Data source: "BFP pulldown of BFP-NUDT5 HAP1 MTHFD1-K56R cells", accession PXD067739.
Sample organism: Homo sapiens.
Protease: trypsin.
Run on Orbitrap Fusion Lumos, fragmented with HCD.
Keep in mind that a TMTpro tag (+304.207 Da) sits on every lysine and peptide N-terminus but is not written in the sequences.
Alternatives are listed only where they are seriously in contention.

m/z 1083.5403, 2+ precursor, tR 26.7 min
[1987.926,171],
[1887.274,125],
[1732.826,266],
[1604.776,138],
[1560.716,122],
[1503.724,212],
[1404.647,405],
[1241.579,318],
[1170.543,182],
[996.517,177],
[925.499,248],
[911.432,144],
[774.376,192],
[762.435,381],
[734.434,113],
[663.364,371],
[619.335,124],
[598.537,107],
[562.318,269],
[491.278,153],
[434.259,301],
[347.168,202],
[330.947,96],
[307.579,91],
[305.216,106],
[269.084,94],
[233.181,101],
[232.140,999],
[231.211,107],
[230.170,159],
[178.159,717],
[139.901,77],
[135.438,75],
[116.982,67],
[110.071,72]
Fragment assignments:
| m/z | ion |
|---|---|
| 232.140 | y2+ |
| 347.168 | y3+ |
| 774.376 | y7+ |
| 911.432 | y8+ |
| 1170.543 | y11+ |
| 1241.579 | y12+ |
| 1404.647 | y13+ |
| 1503.724 | y14+ |
| 1604.776 | y15+ |
| 1732.826 | y17+ |
| 434.259 | b1+ |
| 491.278 | b2+ |
| 562.318 | b3+ |
| 663.364 | b4+ |
| 762.435 | b5+ |
| 925.499 | b6+ |
| 996.517 | b7+ |
| 734.434 | a5+ |
| 110.071 | imm(H) |
| 305.216 | whole tag |
Top hit: EGATVYATGTHAQVEDGR (confident)
PTMs: only the fixed ones | Calculated mass: 2165.0674 Da | Mass error: -0.6 ppm | Intensity explained: 70% | Source protein: Pyrroline-5-carboxylate reductase 1, mitochondrial (PYCR1, P32322) | Protein positions: 130-147 | Order taken from the database: T8-T10, A12-E15, G17-R18